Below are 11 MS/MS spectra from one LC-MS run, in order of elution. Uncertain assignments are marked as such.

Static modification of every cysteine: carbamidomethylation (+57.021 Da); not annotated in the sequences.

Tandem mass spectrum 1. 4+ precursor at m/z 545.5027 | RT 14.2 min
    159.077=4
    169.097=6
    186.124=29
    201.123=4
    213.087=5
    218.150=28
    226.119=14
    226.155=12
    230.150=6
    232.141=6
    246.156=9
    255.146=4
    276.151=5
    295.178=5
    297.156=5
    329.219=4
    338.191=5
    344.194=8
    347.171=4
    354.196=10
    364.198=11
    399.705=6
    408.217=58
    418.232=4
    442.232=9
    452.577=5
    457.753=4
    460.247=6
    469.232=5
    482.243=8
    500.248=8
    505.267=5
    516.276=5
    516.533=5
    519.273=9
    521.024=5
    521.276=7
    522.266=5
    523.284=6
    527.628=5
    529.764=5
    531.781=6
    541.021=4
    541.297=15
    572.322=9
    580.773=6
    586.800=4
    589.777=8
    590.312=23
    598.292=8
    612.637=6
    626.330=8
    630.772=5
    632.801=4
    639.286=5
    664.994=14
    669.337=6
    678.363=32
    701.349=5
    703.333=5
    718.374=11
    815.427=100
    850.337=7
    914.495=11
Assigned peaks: no assignments
Peptide candidates: unknown

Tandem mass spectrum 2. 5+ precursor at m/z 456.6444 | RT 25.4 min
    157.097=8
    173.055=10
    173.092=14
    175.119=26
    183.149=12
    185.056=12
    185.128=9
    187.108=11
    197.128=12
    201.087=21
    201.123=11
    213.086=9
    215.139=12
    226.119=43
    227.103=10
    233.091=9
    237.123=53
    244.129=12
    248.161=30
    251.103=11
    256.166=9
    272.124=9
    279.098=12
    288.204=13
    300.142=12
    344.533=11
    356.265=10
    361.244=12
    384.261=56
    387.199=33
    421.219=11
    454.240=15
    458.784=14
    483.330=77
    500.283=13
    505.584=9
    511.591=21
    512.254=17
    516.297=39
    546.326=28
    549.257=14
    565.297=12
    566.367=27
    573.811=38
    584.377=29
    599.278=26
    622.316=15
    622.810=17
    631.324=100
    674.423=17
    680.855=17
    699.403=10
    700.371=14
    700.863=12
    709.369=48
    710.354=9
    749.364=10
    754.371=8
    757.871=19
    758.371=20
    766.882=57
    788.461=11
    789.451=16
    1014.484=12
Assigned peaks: no assignments
Peptide candidates: no reliable match

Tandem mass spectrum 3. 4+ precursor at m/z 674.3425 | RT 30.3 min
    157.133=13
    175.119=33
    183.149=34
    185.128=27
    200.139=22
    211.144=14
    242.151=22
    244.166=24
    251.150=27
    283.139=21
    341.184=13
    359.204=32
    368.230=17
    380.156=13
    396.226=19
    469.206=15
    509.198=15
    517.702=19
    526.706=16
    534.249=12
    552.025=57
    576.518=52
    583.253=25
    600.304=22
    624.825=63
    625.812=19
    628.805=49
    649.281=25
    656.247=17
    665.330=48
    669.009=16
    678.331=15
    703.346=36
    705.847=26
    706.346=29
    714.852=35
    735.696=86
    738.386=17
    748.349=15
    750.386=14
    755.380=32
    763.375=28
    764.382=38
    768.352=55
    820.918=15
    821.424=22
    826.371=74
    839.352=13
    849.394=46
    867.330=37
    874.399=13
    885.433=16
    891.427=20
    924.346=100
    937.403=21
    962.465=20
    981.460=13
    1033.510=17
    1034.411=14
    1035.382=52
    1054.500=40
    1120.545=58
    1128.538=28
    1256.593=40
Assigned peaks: 600.304 [y(5)] | 763.375 [y(6)] | 891.427 [y(7)] | 1054.500 [y(8)] | 251.150 [b(2)] | 714.852 [b(12)^2] | 764.382 [b(13)^2] | 820.918 [b(14)^2] | 874.399 [y(7)-NH3] | 624.825 [y(10)-H2O^2] | 705.847 [b(12)-H2O^2] | 706.346 [b(12)-NH3^2] | 755.380 [b(13)-H2O^2] | 583.253 [int(YQYQ)] | 821.424 [b(14)^2+i]
Peptide candidates:
1) LHHTQNLERDPSVLYQYQTHSK - 90%
Modified residues: none; Matched intensity: 23%; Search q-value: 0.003; Protein match: Rho GTPase-activating protein 32 (Arhgap32, Q811P8)

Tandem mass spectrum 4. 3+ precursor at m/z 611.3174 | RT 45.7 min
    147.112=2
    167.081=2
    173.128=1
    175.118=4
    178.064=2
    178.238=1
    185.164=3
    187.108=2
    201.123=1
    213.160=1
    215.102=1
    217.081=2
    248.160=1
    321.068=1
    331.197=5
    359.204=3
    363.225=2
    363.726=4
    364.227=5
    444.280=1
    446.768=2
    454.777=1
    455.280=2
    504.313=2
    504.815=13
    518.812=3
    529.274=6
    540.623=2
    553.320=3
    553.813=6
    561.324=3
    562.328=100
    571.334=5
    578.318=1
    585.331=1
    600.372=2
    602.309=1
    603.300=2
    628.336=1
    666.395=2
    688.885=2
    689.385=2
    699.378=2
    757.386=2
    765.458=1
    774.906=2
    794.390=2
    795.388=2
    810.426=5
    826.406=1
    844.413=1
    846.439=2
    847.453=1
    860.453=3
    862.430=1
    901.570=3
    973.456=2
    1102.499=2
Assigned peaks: no assignments
Peptide candidates: unknown

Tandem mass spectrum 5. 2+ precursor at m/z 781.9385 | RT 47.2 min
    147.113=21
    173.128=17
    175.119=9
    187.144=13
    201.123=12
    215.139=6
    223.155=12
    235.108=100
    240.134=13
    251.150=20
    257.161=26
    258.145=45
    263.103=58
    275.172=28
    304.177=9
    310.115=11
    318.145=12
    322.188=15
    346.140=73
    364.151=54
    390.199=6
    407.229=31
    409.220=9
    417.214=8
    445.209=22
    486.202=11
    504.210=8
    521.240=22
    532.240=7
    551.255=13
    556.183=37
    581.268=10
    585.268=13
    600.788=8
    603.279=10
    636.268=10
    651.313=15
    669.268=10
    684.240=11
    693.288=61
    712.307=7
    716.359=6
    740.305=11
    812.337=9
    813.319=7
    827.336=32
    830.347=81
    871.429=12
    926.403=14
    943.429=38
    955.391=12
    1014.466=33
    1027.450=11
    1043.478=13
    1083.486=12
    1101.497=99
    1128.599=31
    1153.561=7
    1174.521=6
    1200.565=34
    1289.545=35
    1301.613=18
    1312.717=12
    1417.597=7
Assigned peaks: 175.119 [y(1)] | 1128.599 [y(10)] | 1312.717 [y(12)] | 251.150 [b(2)] | 322.188 [b(3)] | 304.177 [b(3)-H2O] | 223.155 [a(2)]
Peptide candidates:
1) HLAIPATQQLTVDR - 40%
Probable co-eluting peptide: DFTVSALHGDMDQK (2+), giving 147.113 [y(1)] | 263.103 [b(2)] | 275.172 [y(2)] | 364.151 [b(3)] | 390.199 [y(3)] | 521.240 [y(4)] | 636.268 [y(5)] | 693.288 [y(6)] | 830.347 [y(7)] | 871.429 [b(8)] | 943.429 [y(8)] | 1014.466 [y(9)] | 1043.478 [b(10)] | 1101.497 [y(10)] | 1174.521 [b(11)] | 1200.565 [y(11)] | 1289.545 [b(12)] | 1301.613 [y(12)] | 1417.597 [b(13)]

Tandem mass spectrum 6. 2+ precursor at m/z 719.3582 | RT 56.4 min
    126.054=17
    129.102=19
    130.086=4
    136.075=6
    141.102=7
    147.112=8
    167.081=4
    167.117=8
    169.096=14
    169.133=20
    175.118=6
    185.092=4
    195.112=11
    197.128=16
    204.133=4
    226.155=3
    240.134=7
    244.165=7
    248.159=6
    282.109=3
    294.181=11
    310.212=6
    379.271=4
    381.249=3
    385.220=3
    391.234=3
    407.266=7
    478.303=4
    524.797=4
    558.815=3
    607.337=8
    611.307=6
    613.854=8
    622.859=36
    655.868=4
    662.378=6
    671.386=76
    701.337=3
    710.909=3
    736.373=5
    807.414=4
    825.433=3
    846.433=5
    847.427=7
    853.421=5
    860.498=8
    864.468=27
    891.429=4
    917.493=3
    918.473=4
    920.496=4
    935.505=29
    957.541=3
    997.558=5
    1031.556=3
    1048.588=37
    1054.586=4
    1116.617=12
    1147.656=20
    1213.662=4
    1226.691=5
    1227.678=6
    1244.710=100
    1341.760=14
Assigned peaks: no assignments
Peptide candidates: no confident match

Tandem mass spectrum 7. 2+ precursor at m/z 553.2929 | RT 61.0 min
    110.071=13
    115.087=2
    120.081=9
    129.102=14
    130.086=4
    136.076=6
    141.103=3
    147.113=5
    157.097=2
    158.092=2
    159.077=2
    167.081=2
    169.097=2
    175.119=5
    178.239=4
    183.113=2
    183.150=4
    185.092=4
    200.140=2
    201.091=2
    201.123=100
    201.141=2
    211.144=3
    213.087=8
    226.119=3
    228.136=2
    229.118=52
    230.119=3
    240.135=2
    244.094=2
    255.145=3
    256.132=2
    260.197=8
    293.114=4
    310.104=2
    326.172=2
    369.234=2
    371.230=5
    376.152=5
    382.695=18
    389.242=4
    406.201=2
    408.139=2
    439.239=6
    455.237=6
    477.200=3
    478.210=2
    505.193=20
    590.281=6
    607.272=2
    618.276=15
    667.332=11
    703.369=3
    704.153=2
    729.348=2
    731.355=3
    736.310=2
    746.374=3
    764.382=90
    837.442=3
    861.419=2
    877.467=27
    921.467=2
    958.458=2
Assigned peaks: 147.113 [y(1)] | 260.197 [y(2)] | 389.242 [y(3)] | 667.332 [y(5)] | 764.382 [y(6)] | 382.695 [y(6)^2] | 877.467 [y(7)] | 439.239 [y(7)^2] | 229.118 [b(2)] | 129.102 [y(1)-H2O] | 130.086 [y(1)-NH3] | 371.230 [y(3)-H2O] | 746.374 [y(6)-H2O] | 201.123 [a(2)] | 183.150 [int(LP-CO)] | 185.092 [int(PD-CO)] | 211.144 [int(LP)] | 213.087 [int(PD)] | 293.114 [int(YE)] | 326.172 [int(LPD)] | 376.152 [int(PDY)] | 408.139 [int(DYE)] | 505.193 [int(PDYE)] | 618.276 [int(PDYEL)] | 136.076 [Imm-Y]
Peptide candidates:
1) DILPDYELK - 95%
Modified residues: none; Matched intensity: 78%; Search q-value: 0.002; Protein match: Gamma-aminobutyric acid type B receptor subunit 1 (Gabbr1, Q9WV18)

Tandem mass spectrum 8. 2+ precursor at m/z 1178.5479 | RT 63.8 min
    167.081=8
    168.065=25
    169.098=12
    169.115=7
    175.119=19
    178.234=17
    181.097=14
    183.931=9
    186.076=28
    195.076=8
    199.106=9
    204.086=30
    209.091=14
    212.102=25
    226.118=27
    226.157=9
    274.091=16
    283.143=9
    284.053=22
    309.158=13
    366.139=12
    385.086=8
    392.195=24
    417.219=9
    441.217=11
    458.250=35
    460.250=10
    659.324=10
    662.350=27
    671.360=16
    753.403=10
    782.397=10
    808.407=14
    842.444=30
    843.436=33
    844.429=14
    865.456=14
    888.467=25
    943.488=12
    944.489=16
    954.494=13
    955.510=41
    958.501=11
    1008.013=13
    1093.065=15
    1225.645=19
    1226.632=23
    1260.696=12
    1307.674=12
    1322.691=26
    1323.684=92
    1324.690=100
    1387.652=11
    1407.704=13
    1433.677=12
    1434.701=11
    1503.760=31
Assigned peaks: no assignments
Peptide candidates: no confident match

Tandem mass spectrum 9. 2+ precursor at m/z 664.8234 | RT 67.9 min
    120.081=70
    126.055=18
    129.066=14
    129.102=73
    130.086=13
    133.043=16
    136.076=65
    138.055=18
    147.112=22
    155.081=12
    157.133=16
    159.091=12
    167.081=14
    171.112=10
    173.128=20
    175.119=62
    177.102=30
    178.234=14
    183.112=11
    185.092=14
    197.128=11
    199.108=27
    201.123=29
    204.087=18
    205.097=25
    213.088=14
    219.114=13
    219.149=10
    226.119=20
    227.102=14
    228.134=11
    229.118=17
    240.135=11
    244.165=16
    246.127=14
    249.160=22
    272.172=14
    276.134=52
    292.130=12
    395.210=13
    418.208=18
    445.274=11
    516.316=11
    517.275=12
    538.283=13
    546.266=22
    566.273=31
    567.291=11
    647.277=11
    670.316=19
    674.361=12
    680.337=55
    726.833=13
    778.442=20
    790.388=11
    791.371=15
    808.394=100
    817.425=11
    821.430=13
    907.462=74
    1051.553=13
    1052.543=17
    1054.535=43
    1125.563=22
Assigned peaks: no assignments
Peptide candidates: unidentified

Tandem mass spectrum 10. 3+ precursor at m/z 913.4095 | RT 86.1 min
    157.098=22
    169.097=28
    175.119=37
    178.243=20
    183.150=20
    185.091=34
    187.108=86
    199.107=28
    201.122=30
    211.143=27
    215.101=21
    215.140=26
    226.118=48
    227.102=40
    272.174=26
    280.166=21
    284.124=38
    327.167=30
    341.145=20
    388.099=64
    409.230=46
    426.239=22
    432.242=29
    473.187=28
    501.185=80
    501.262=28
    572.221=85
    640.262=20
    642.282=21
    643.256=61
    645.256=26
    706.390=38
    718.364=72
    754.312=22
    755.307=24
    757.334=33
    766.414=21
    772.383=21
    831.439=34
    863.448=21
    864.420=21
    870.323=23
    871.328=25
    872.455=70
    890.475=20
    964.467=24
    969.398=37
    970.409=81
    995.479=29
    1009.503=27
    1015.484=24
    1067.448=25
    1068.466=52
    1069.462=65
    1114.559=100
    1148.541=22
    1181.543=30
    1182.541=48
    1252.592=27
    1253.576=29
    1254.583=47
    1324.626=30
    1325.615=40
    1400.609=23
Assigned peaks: no assignments
Peptide candidates: unknown

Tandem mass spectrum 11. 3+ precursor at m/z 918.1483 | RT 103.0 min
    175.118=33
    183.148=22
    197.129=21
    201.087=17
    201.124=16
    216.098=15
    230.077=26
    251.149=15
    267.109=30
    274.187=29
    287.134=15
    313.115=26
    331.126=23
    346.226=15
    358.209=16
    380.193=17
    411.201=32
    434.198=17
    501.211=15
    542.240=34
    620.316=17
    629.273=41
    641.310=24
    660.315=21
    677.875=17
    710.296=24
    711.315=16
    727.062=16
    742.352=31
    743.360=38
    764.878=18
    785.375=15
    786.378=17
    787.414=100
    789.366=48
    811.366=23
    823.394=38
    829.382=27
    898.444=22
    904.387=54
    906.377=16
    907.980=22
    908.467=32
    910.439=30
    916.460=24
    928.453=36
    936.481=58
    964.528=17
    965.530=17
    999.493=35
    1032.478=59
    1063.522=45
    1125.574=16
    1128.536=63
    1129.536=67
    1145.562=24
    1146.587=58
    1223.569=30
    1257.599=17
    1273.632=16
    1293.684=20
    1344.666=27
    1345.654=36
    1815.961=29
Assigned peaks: no assignments
Peptide candidates: no reliable match
Part of the spectrum fits: DNTIEHLLPLFLAQLKDECPEVR (3+), giving 175.118 [y(1)] | 230.077 [b(2)] | 274.187 [y(2)] | 331.126 [b(3)] | 660.315 [y(5)] | 823.394 [b(7)] | 904.387 [y(7)] | 936.481 [b(8)] | 1032.478 [y(8)] | 1145.562 [y(9)] | 1293.684 [b(11)] | 1344.666 [y(11)]

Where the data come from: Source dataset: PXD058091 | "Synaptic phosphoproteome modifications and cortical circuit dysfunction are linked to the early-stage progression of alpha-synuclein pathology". Organism(s): Mus musculus. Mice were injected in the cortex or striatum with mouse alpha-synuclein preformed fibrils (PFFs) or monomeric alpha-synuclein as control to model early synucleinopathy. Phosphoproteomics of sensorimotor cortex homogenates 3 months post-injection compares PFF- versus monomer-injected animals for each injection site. Conditions of this sample: strain: C57; material: sensorimotor cortex homogenate; treatment: alpha-synuclein preformed fibrils; time: 3 months post-injection; extract: phosphopeptide enrichment (PolyMAC). Proteins were subjected to digestion with trypsin. Fragmentation was carried out by HCD, with Orbitrap Fusion Lumos as the instrument.